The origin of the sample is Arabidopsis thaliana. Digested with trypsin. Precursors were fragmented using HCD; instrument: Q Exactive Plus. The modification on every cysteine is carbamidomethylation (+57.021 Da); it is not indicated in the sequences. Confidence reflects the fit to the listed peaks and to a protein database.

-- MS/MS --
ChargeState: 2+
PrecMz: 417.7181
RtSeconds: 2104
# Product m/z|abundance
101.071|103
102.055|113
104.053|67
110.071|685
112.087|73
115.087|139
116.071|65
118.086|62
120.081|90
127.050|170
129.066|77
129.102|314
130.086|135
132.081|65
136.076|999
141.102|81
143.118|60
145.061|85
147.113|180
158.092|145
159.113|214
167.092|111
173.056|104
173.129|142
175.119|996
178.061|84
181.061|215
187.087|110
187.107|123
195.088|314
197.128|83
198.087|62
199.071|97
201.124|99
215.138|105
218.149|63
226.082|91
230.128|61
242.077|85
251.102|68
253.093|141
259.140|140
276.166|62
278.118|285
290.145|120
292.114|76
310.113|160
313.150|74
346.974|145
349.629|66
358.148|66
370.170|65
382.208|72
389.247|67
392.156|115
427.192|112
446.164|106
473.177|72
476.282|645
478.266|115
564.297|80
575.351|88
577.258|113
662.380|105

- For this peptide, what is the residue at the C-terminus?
  Arginine (R)

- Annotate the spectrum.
  y1 +R: 175.119
y2 +T: 276.166
y3 +I: 389.247
y4 +S: 476.282
y5 +V: 575.351
y6 +S: 662.380
b2 +GD: 173.056
y1-NH3: 158.092
y2-NH3: 259.140
b3-H2O: 242.077
a2: 145.061
imm(R-NH3): 112.087

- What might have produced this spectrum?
  GDSVSITR (near certain)

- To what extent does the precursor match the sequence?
  By calculation the m/z is 417.7194, which means an error of -3.2 ppm.

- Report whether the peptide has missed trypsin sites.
  None.

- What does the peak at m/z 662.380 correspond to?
  Peak at m/z 662.380, assigned y6: the last 6 residues (SVSITR), charge 1+.